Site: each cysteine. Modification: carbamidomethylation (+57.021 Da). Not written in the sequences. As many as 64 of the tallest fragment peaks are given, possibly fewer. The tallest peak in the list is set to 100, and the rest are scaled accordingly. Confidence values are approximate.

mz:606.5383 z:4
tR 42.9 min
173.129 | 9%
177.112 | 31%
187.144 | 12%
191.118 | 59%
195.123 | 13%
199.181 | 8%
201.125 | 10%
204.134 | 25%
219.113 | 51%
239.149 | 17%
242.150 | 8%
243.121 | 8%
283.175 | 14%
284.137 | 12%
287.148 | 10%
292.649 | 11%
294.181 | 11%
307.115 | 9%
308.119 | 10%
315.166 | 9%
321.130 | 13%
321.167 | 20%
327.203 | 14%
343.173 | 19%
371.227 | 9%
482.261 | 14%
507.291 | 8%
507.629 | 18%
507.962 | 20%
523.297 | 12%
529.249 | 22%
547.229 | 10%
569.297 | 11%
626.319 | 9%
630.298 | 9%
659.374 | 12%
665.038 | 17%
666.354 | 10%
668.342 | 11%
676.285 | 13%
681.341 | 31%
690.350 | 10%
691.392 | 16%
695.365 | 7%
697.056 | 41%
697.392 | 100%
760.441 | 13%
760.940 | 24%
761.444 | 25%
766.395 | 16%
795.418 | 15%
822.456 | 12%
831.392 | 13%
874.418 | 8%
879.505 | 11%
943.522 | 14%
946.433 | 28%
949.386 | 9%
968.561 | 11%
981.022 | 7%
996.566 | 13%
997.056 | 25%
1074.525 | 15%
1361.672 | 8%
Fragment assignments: 294.181 -> y2; 343.173 -> b3; 482.261 -> y4; 529.249 -> b4; 668.342 -> y5; 676.285 -> b5; 681.341 -> y11++; 766.395 -> y13++; 946.433 -> y7; 949.386 -> b8; 1074.525 -> y8; 1361.672 -> y11
Suggested sequence: ARDWM(ox)TDGISSLKDYWSTFK - 99%
Mods: oxidation on M5 | Chemical formula: C109H159N27O34S | Monoisotopic mass: 2422.1263 Da | Matched intensity: 18% | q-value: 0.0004

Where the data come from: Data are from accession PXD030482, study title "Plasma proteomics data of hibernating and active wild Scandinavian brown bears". The biological source of the sample is Ursus arctos arctos. EDTA plasma denatured with deoxycholate, reduced, alkylated, 50K MWCO filtration, permeate trypsin digested, StageTip desalted; nanoLC (C18, 60 min gradient) Q Exactive HF, data-dependent top-20 HCD, positive mode. Sample details: material: blood plasma (EDTA); extract: 50K MWCO filter permeate. The peptides come from proteins digested with trypsin. Acquired on Q Exactive HF with HCD.